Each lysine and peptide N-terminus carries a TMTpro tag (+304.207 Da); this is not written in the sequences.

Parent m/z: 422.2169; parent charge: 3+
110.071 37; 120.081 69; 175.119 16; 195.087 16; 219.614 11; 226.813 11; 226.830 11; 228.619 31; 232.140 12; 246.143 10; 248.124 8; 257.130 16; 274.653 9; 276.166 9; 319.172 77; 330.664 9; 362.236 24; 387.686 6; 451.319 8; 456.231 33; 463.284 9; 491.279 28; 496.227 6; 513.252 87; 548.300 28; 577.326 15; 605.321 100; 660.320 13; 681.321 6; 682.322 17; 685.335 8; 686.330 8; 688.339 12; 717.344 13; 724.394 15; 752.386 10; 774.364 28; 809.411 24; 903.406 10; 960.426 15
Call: GEGGFGHSGR - 99%
Modifications: only the fixed ones | Precursor mass error: +0.6 ppm | Matched intensity: 86% | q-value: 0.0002 | Measured neutral mass: 1263.629 Da | Order not fixed by the main ion series: none
Fragment annotation: b4 at 605.321 | y5 at 513.252 | y3 at 319.172 | Imm-F at 120.081 | Imm-H at 110.071 | y4 at 456.231 | y4^2 at 228.619 | y8 at 774.364 | b2 at 491.279 | b3 at 548.300 | b1 at 362.236 | b6 at 809.411 | y1 at 175.119 | y5^2 at 257.130 | internal-GH at 195.087 | a5 at 724.394 | a4 at 577.326 | y6 at 660.320 | y7 at 717.344 | y2 at 232.140 | y4-H2O^2 at 219.614 | b5 at 752.386 | y9 at 903.406 | y6^2 at 330.664 | a2 at 463.284 | y5-H2O^2 at 248.124 | y5-NH3 at 496.227 | y8^2 at 387.686

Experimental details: The protease here was trypsin. The data come from Orbitrap Fusion Lumos.